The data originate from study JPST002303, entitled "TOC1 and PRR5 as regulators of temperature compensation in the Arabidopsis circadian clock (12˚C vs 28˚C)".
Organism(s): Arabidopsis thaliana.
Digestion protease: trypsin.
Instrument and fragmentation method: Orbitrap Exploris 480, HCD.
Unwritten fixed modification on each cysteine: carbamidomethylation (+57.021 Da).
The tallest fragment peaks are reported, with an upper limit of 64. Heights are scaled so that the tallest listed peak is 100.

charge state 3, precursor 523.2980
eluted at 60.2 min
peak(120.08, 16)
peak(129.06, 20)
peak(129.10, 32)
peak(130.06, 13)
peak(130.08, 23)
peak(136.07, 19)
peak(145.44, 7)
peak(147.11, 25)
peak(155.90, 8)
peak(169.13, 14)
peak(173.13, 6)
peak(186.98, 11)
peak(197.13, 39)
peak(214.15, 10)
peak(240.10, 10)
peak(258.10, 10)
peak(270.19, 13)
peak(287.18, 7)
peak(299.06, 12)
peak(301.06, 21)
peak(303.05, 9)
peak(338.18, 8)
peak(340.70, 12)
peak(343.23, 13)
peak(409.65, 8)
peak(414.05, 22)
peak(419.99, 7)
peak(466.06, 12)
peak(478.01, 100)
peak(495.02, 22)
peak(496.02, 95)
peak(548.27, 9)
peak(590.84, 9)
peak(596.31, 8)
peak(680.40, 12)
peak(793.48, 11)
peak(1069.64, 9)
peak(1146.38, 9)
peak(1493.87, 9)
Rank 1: QIEQIYLHSLPVK
Estimated probability: 0.90
Modifications: none | Formula: C73H118N18O20 | Monoisotopic mass: 1566.8770 Da | Error: -3.1 ppm | Matched intensity: 27% | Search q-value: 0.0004 | Stretches of unproven order: Q1-Q4, I5-Y6, H8-L10, P11-V12
Marked peaks:
peak(120.08, 16) = none
peak(129.06, 20) = none
peak(129.10, 32) = y1-H2O
peak(130.06, 13) = none
peak(130.08, 23) = y1-NH3
peak(136.07, 19) = Imm-Y
peak(145.44, 7) = none
peak(147.11, 25) = y1
peak(155.90, 8) = none
peak(169.13, 14) = none
peak(173.13, 6) = none
peak(186.98, 11) = none
peak(197.13, 39) = none
peak(214.15, 10) = a2
peak(240.10, 10) = none
peak(258.10, 10) = none
peak(270.19, 13) = none
peak(287.18, 7) = none
peak(299.06, 12) = none
peak(301.06, 21) = none
peak(303.05, 9) = none
peak(338.18, 8) = int. LHS
peak(340.70, 12) = y6^2
peak(343.23, 13) = y3
peak(409.65, 8) = none
peak(414.05, 22) = none
peak(419.99, 7) = none
peak(466.06, 12) = none
peak(478.01, 100) = none
peak(495.02, 22) = none
peak(496.02, 95) = none
peak(548.27, 9) = b9-NH3^2
peak(590.84, 9) = y10-NH3^2
peak(596.31, 8) = none
peak(680.40, 12) = y6
peak(793.48, 11) = y7
peak(1069.64, 9) = y9
peak(1146.38, 9) = none
peak(1493.87, 9) = none